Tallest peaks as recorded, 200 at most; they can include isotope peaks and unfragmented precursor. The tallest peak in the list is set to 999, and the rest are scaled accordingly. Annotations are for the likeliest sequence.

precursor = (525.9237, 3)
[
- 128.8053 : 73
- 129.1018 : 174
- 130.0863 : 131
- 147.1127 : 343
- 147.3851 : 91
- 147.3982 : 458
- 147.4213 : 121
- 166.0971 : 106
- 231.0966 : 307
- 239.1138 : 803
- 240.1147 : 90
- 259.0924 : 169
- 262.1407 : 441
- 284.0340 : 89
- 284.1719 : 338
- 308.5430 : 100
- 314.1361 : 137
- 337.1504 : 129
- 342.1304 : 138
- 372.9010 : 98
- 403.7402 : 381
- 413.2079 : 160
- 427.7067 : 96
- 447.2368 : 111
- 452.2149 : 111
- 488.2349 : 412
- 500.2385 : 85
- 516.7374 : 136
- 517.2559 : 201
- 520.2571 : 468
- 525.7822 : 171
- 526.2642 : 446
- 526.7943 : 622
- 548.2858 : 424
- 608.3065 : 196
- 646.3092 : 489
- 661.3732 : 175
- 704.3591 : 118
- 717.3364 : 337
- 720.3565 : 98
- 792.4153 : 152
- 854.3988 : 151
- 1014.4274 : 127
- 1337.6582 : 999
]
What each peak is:
147.1127: y1+ +K
262.1407: y2+ +D
488.2349: y4+ +PE
646.3092: y6+ +SA
717.3364: y7+ +A
854.3988: y8+ +H
427.7067: y8++
1014.4274: y9+ +C(cam)
1337.6582: y12+ +PLL
239.1138: b2+ +HT
129.1018: y1-H2O+
130.0863: y1-NH3+
704.3591: b6-H2O+
500.2385: b9-H2O++
520.2571: precursor-NH3+++
342.1304: internal PED
240.1147: b2+ M+1
Best hit: HTPLLC(cam)HASAPEDK [confident]
Modifications: carbamidomethylation on C6
Intensity explained: 49%
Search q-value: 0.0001
Protein match: GMP synthase (glutamine-hydrolyzing) (LOC113499351, A0A7E5W4L0)
Position in protein: 332-345
Species: Trichoplusia ni
Observed mass: 1574.749 Da

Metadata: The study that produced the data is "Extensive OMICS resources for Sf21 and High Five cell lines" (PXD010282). The study covers Spodoptera frugiperda and Trichoplusia ni. Digested with trypsin. These are deconvoluted peaks, so an ion of higher charge, the precursor included, can appear at its 1+ m/z.